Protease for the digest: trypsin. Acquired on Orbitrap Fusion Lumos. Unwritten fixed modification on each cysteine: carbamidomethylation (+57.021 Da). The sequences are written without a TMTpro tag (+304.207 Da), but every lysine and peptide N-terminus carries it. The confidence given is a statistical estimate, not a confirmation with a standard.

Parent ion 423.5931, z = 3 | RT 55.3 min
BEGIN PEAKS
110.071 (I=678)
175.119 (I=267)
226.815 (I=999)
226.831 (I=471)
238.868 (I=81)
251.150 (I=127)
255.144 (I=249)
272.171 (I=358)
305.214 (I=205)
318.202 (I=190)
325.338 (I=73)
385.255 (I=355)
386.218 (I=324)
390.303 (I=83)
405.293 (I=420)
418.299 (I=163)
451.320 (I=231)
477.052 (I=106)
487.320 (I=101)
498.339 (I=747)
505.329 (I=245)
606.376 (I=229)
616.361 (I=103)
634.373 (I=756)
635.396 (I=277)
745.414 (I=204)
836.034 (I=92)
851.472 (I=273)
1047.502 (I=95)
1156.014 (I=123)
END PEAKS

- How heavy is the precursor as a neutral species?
  1267.757 Da, calculated as (m/z − 1.00728) × 3.

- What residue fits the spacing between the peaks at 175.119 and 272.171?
  Subtraction gives 97.052, which matches the residue mass of proline (P) (97.053).

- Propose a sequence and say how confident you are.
  ISEHLLPR [very high]

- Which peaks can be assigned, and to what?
  110.071 immonium H; 175.119 y1; 251.150 internal HL; 255.144 y2-17; 272.171 y2; 305.214 intact tag; 318.202 y5^2; 385.255 y3; 386.218 b4^2; 390.303 a1; 418.299 b1; 487.320 b2-18; 498.339 y4; 505.329 b2; 606.376 a3; 616.361 b3-18; 634.373 b3; 635.396 y5; 851.472 y7

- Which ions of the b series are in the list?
  b1, b2, b3 and b4.

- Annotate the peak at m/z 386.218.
  The ion b4^2 gives the peak at m/z 386.218; it corresponds to the first 4 residues (ISEH), charge 2+.

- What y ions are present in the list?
  y1, y2, y3, y4, y5 and y7.

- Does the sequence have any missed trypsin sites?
  None present.